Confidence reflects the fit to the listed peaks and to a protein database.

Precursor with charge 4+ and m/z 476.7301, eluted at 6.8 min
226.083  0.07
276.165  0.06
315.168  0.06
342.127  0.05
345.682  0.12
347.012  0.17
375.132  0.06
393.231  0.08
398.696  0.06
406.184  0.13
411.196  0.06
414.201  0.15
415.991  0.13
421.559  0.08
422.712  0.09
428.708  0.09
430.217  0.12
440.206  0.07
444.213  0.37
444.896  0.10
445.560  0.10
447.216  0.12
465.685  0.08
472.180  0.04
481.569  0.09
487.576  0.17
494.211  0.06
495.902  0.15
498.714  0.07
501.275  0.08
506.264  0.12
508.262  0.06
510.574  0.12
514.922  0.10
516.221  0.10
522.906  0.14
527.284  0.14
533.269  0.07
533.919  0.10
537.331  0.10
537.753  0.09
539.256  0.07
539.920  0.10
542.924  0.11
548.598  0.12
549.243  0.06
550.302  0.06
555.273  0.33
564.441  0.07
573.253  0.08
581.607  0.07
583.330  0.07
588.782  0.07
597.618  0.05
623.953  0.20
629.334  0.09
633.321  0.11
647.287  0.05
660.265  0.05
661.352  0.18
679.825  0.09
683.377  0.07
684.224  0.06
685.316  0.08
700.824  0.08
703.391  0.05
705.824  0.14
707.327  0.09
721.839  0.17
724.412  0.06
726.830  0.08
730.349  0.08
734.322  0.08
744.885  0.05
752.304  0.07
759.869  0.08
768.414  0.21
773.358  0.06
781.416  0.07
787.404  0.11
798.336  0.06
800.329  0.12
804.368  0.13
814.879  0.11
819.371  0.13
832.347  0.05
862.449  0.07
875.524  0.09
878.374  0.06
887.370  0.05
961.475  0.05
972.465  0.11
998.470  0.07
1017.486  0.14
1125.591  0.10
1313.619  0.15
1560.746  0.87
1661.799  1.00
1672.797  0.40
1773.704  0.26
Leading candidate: NQTTEM(+31.99)RPERQPQTR, 0.85
Mass error: -2.8 ppm
Order taken from the database: N1-Q2, E5-R7, P8-R10, P12-Q13, T14-R15
Marked peaks:
276.165 → y2
501.275 → y4
629.334 → y5
315.168 → y5++
506.264 → y8++
730.349 → y11++
1560.746 → y12
1661.799 → y13
814.879 → b13++
768.414 → y6-NH3
1313.619 → y10-NH3
721.839 → y11-NH3++
226.083 → b2-NH3

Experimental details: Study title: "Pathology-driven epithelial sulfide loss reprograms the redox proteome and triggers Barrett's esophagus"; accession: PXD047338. In terms of species, the sample is from Homo sapiens. Conditions of this sample: material: esophageal biopsy. Digestion of the proteins employed trypsin. MS used: timsTOF Pro 2.